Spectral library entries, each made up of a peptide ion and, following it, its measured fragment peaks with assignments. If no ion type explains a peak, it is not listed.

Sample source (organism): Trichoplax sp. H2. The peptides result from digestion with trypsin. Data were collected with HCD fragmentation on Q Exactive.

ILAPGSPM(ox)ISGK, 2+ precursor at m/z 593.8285
84.081	4	immonium K-NH3
86.097	74	immonium L/I
129.102	10	y1-H2O
130.086	2	y1-NH3
141.102	12	AP-CO internal
147.112	7	y1
155.082	7	PG internal
169.097	8	AP internal
185.127	3	LA internal
199.180	85	a2
227.175	100	b2
242.114	4	PGS internal
291.165	4	y3
298.213	15	b3
313.150	4	APGS internal
359.183	7	y7-H2O^2+
413.225	10	y9-CH4SO^2+
436.219	10	y9-H2O^2+
445.225	79	y9^2+
480.744	13	y10^2+
584.338	3	y6-CH4SO
599.288	2	PGSPM(ox)I internal
648.340	12	y6
728.391	6	y8-CH4SO
735.374	4	y7
792.388	18	y8
825.440	17	y9-CH4SO
889.444	38	y9
960.473	12	y10
Confidence: 99%

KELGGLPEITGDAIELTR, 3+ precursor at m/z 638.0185
102.055	47	immonium E
175.119	77	y1
186.123	16	y3-H2O^2+
228.133	11	LGG internal
244.093	19	GDA internal
274.103	38	TGD internal
276.166	27	y2
340.184	10	LPE internal
387.188	10	ITGD internal
389.251	38	y3
518.293	77	y4
598.357	61	b6
631.377	48	y5
702.412	40	y6
817.448	47	y7
824.453	88	b8
874.462	100	y8
975.507	54	y9
Confidence: 99%

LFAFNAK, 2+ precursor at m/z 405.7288
84.081	10	immonium K-NH3
86.097	100	immonium L/I
87.056	4	immonium N
120.081	51	immonium F
129.102	11	y1-H2O
130.086	5	y1-NH3
147.113	8	y1
191.117	5	FA-CO internal
218.149	6	y2
219.112	2	FA internal
233.164	23	a2
261.160	5	b2
315.166	2	y3-NH3
332.192	6	b3
333.155	7	AFN internal
479.257	6	b4
550.297	12	y5
697.365	2	y6
Confidence: 99%

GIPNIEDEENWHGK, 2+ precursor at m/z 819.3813
129.102	5	y1-H2O
143.118	21	a2
147.112	3	y1
184.108	10	PN-CO internal
186.123	2	y2-H2O
204.134	22	y2
212.103	84	PN internal
325.187	20	IPN internal
341.192	18	y3
382.206	4	b4
454.231	12	PNIE internal
527.270	2	y4
569.255	8	PNIED internal
641.313	9	y5
677.295	2	y11-NH3^2+
685.798	9	y11^2+
725.324	9	y12-H2O^2+
725.813	26	y12-NH3^2+
734.328	100	y12^2+
770.354	4	y6
899.401	8	y7
1014.432	11	y8
1143.476	19	y9
1256.554	19	y10
1370.605	8	y11
1467.641	8	y12
Confidence: 99%